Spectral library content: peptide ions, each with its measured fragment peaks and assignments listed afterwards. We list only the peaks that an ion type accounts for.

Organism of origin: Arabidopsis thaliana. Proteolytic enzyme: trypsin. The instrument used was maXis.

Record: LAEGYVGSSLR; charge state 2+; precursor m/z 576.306
484.25 327 y9++
519.28 998 y5
618.36 781 y6
781.42 383 y7
838.44 999 y8
967.49 862 y9
1038.52 272 y10
Match probability: 0.99

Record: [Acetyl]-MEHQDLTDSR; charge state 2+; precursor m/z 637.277
262.15 999 y2
412.16 210 a3
440.16 456 b3
478.22 303 y4
486.23 628 y8++
568.22 169 b4
591.31 635 y5
683.24 390 b5
706.34 517 y6
817.37 155 y7-NH3
834.39 831 y7
971.45 341 y8
Match probability: 0.99